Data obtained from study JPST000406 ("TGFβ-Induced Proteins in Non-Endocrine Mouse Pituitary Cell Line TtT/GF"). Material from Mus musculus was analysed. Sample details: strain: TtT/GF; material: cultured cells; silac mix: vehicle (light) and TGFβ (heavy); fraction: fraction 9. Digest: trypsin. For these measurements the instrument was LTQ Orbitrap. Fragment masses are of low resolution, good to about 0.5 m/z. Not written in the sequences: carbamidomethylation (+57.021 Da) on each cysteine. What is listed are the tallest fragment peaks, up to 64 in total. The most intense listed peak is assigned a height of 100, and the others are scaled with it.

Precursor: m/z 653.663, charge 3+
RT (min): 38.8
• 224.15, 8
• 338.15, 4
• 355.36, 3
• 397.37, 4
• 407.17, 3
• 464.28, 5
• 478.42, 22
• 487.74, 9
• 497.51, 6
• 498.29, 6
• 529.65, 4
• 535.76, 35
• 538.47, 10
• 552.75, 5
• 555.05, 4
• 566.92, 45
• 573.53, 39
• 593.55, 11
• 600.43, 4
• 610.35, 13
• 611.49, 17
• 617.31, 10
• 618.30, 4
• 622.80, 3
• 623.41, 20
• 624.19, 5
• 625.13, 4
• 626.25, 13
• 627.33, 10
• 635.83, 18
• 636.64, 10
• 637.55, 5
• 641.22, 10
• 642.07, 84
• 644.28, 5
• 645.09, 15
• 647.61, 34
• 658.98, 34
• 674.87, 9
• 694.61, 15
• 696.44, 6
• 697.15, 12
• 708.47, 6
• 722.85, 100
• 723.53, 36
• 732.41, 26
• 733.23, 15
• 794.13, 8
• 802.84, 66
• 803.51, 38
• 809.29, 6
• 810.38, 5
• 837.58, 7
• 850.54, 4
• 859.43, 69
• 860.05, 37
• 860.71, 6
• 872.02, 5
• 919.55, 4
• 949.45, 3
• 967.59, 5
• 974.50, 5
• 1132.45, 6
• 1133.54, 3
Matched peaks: 478.42 = y3 +K[Label:13C(6)]YR[Label:13C(6)]; 708.47 = y5 +DD; 837.58 = y6 +E; 974.50 = y7 +H; 487.74 = y7++; 538.47 = y8++ +T; 1132.45 = y9 +G; 566.92 = y9++; 623.41 = y10++ +I; 658.98 = y11++ +A; 694.61 = y12++ +A; 722.85 = y13++ +G; 802.84 = y14++ +C; 535.76 = y14+++; 859.43 = y15++ +L; 573.53 = y15+++; 355.36 = b3 +QLL; 224.15 = b2-H2O; 338.15 = b3-NH3; 696.44 = b7-H2O; 967.59 = b10-H2O; 617.31 = b12-H2O++; 674.87 = b13-H2O++; 732.41 = b14-H2O++; 626.25 = b12++ or b6-NH3; 647.61 = prec-H2O+++; 1133.54 = y9 iso1
Peptide candidates:
1) QLLCGAAIGTHEDDK[Label:13C(6)]YR[Label:13C(6)] [0.99]
Chemical formula: C70[13C]12H131N25O28S
Calculated mass: 1957.9719 Da
Intensity explained: 58%
Backbone bonds with an ion: 12 of 16